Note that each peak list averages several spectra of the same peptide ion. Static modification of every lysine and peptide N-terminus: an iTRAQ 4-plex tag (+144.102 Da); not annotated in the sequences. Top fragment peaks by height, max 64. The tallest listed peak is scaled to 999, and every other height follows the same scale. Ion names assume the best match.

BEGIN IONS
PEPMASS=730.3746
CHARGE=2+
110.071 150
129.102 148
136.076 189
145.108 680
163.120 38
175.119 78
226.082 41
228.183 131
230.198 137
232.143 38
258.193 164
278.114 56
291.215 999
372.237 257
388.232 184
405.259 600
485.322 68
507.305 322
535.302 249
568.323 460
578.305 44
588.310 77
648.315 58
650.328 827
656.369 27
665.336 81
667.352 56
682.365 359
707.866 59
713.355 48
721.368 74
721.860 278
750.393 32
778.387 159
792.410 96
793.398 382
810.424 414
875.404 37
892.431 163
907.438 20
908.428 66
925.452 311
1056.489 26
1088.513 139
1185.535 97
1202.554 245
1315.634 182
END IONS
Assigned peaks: 136.08 imm. Y, 145.11 cleaved tag, 230.20 a1, 258.19 b1, 278.11 int(NY), 291.22 y1, 372.24 b2, 388.23 y2-NH3, 405.26 y2, 507.31 a3, 535.30 b3, 568.32 y3, 650.33 b4, 665.34 y4-NH3, 682.37 y4, 721.37 precursor-H2O++, 721.86 precursor-NH3++, 750.39 a5, 778.39 b5, 793.40 y5-NH3, 810.42 y5, 875.40 b6-NH3, 892.43 b6, 907.44 y6-H2O, 908.43 y6-NH3, 925.45 y6, 1088.51 y7, 1185.54 y8-NH3, 1202.55 y8
Candidate: INYDQNYNK [99%]
Theoretical neutral mass: 1458.7347 Da; Matched intensity: 85%; Backbone bonds with an ion: 8 of 8; Residues the ladder does not order: none

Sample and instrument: Derived from Plasmodium falciparum. MS/MS fragmentation: HCD.